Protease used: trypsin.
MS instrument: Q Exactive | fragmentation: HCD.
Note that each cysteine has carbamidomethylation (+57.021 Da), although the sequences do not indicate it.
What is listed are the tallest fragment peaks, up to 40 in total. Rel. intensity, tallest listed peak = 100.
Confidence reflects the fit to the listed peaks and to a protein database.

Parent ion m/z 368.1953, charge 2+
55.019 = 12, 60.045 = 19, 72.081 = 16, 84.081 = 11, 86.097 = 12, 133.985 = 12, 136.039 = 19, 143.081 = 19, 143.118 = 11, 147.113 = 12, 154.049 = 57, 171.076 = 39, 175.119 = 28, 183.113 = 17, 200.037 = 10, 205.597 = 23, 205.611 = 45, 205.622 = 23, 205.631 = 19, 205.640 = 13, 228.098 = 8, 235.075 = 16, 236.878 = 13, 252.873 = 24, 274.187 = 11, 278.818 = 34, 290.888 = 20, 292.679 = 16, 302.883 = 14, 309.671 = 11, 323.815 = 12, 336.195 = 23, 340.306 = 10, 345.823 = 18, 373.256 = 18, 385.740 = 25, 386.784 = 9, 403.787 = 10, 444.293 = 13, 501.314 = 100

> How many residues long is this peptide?
Peptide length = 7 residues.

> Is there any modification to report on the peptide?
Yes, it has oxidation on M2.

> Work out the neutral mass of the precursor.
Take the m/z, subtract 1.00728, multiply what remains by 2, and you get 734.376 Da.

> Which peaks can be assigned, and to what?
60.05 [a1]; 72.08 [immonium V]; 171.08 [b2-CH4SO]; 175.12 [y1]; 228.10 [b3-CH4SO]; 235.08 [b2]; 274.19 [y2]; 336.20 [precursor-CH4SO++]; 373.26 [y3]; 444.29 [y4]; 501.31 [y5]

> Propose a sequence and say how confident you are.
SM[Oxidation]GAVVR (0.99)

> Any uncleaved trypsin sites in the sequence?
No, none.

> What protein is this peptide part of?
NAD(P) transhydrogenase, mitochondrial (Nnt, Q61941), residues 248 to 254.

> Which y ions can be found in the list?
y1, y2, y3, y4 and y5.